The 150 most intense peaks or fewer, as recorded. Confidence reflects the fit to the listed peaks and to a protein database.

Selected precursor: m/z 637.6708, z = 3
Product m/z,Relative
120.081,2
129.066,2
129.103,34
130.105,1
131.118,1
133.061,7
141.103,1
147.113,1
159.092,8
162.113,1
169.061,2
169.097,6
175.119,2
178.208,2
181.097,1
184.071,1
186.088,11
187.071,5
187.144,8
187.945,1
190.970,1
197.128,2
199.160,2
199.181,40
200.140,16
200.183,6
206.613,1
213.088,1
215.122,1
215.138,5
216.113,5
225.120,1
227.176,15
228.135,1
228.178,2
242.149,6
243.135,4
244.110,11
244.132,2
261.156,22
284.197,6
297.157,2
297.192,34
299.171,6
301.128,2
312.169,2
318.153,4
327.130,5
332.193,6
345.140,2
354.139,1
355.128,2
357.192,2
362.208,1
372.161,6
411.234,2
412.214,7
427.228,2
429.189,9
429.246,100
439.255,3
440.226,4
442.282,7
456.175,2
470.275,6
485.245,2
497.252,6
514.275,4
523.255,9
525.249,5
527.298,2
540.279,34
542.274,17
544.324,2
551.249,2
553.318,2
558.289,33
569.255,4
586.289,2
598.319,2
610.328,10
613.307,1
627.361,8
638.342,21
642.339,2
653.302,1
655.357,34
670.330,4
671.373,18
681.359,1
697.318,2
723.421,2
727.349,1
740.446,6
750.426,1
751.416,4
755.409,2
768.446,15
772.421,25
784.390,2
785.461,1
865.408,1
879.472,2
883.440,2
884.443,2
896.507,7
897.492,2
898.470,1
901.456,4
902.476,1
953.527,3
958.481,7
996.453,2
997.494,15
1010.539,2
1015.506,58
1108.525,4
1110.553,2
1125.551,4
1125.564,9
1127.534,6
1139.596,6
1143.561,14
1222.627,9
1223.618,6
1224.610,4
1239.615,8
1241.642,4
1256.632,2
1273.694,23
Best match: LIGWGQIQGGETIEPAKN - firm
Error: +0.4 ppm
Matched intensity: 73%
Bond coverage: 16 of 17
Precursor neutral mass: 1909.991 Da
Order not shown by the fragments: none
Identified fragments:
133.061  y1+
141.103  int. PA-CO
159.092  imm(W)
169.061  int. GE-H2O
169.097  int. PA
186.088  int. GQ
187.071  int. GE
187.144  int. TI-CO
197.128  int. TI-H2O
199.181  a2+
200.140  int. AK
200.183  a2+ isotope
206.613  y4-NH3++
215.138  int. TI
216.113  int. GW-CO
227.176  b2+
228.178  b2+ isotope
242.149  int. QI
243.135  int. IE
244.110  int. GW
244.132  y2-NH3+
261.156  y2+
284.197  b3+
297.192  int. PAK
299.171  int. GQI
301.128  int. GWG
332.193  y3+
345.140  int. GGET
357.192  int. IGW
411.234  y4-H2O+
412.214  y4-NH3+
427.228  int. GQIQ
429.189  int. GWGQ
429.246  y4+
442.282  a4+
470.275  b4+
527.298  b5+
540.279  y5-H2O+
558.289  y5+
627.361  a6+
655.357  b6+
671.373  y6+
740.446  a7+
750.426  b7-H2O+
751.416  b7-NH3+
768.446  b7+
772.421  y7+
879.472  b8-NH3+
883.440  y8-H2O+
884.443  y8-NH3+
896.507  b8+
901.456  y8+
953.527  b9+
958.481  y9+
997.494  y10-H2O+
1010.539  b10+
1015.506  y10+
1125.551  y11-H2O+
1139.596  b11+
1143.561  y11+
1222.627  b12-H2O+
1239.615  y12-NH3+
1256.632  y12+

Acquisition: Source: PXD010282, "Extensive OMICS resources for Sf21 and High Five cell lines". The study covers Spodoptera frugiperda and Trichoplusia ni. Recorded for this sample: strain: High Five; material: cells; extract: tryptic peptides, high pH reversed-phase prefractionated; method: MaxQuant Andromeda peak list, HCD FTMS. Proteolytic enzyme: trypsin. Processing: isotope clusters collapsed and converted to charge 1; other peaks left as measured.